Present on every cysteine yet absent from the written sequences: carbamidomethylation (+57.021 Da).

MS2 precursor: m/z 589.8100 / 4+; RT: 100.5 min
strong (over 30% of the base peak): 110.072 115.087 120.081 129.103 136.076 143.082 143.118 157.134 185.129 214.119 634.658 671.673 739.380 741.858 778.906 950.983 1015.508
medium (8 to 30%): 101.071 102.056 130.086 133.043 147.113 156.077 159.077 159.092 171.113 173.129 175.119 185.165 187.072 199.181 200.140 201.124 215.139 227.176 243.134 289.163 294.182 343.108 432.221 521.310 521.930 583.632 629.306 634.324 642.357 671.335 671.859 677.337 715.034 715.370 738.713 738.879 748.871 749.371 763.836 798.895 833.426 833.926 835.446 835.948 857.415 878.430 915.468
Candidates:
* AAALEACLDVTKQKDLSGFYR (90%)
Elemental formula: C103H166N28O33S
Calculated mass: 2355.1893 Da
Precursor mass error: +9.2 ppm
Bond coverage: 11 of 20
Residues the ladder does not order: D9-V10, T11-K14, D15-L16, S17-Y20
Ion assignments: 143.082: b2, 120.081: immonium F, 115.087: a2, 136.076: immonium Y, 950.983: y16^2, 778.906: y13^2, 214.119: b3, 634.658: y16^3 13C, 1015.508: y17^2, 102.056: immonium E, 671.859: y11^2, 175.119: y1, 915.468: y15^2, 835.948: y14^2 13C, 629.306: y5, 715.370: y18^3 13C, 101.071: immonium Q, 857.415: y7, 677.337: y17^3, 634.324: y16^3, 835.446: y14^2, 133.043: immonium C(cam), 715.034: y18^3, 738.713: y19^3

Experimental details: Taxon: Homo sapiens. Sample details: strain: K562; material: cytoplasmic fraction; extract: total protein; method: nanoLC-MS/MS Q Exactive Plus, data-dependent. Cleavage enzyme: trypsin. Dissociation method: HCD.